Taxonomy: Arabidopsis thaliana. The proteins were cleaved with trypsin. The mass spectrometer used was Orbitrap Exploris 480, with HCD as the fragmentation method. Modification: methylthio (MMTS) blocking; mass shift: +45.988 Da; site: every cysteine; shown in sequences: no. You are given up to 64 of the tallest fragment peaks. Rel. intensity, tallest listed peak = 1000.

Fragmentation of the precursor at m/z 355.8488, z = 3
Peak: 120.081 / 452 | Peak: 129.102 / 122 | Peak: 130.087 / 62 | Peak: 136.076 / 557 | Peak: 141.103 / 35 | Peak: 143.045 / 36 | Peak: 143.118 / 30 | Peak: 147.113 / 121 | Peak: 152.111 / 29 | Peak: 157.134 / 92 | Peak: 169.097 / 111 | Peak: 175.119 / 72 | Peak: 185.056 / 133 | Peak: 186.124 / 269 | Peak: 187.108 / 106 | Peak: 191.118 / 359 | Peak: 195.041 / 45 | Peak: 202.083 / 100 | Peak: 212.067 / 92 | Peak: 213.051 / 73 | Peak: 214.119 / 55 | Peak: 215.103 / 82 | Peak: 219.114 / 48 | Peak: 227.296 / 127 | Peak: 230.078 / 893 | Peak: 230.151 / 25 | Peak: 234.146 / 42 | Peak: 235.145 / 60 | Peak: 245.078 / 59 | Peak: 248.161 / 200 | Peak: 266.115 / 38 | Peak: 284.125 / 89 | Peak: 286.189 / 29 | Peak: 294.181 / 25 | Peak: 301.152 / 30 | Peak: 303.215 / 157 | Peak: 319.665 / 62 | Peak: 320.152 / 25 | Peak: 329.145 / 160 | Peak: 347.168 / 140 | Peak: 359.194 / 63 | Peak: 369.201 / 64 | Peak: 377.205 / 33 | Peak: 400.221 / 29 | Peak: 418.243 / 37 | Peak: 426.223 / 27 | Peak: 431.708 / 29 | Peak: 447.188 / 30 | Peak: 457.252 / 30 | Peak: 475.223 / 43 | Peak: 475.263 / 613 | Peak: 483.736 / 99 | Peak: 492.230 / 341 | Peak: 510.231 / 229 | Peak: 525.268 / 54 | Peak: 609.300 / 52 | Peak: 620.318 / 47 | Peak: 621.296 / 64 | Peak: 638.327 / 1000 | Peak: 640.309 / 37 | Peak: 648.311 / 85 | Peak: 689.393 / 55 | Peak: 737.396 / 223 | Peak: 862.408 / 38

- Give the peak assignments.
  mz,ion
147.113,y(1) +K
303.215,y(2) +R
152.111,y(2)(2+)
418.243,y(3) +D
475.263,y(4) +G
638.327,y(5) +Y
319.665,y(5)(2+)
737.396,y(6) +V
369.201,y(6)(2+)
426.223,y(7)(2+) +N
483.736,y(8)(2+) +D
215.103,b(2) +VD
329.145,b(3) +N
129.102,y(1)-18
130.087,y(1)-17
286.189,y(2)-17
457.252,y(4)-18
620.318,y(5)-18
621.296,y(5)-17
475.223,y(8)-17(2+)
187.108,a(2)
301.152,a(3)
186.124,int. NV-28
202.083,int. DN-28
214.119,int. NV
230.078,int. DN
136.076,Y immonium

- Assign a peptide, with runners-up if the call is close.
  VDNVYGDRK (99%)

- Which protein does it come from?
  Glycine dehydrogenase (decarboxylating) 1, mitochondrial (GLDP1, Q94B78), residues 1011 to 1019; the same sequence is also encoded elsewhere (other genes: 2).

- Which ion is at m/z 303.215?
  m/z 303.215 corresponds to y(2), i.e. the last 2 residues (RK), charge 1+.